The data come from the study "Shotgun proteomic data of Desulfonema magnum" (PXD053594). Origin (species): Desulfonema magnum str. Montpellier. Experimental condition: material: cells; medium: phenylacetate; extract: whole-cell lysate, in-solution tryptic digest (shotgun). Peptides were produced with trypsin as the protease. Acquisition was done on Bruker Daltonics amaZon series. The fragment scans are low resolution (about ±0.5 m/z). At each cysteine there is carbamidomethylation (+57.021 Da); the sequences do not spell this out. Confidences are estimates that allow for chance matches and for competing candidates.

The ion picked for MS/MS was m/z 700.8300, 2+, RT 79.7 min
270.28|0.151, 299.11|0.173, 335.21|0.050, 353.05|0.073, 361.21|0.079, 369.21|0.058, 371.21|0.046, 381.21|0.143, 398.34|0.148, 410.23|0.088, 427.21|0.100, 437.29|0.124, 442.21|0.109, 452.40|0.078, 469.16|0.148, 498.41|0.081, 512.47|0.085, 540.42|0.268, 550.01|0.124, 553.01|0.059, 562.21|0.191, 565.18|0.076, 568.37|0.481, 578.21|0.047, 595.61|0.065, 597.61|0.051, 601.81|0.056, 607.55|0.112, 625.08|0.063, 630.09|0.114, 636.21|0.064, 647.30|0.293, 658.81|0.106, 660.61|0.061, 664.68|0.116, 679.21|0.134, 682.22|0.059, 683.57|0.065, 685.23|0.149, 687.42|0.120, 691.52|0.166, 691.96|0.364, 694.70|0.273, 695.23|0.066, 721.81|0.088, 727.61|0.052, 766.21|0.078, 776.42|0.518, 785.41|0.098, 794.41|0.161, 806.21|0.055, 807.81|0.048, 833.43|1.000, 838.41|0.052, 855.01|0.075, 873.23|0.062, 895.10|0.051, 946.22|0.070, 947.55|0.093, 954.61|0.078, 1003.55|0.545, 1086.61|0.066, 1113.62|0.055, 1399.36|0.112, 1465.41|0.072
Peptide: VGAAVGIGPDMEER (90%)
Modifications: none; Calculated monoisotopic mass: 1399.6766 Da; Explained intensity: 42%; Cleavages seen: 5 of 13; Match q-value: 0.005; Taxon: Desulfonema magnum
Ion assignments:
y5+	679.21
y6+	776.42
y7+	833.43
y9+	1003.55
b4+	299.11
b5+	398.34
b7+	568.37
b6-H2O+	437.29
a7+	540.42
parent-H2O++	691.96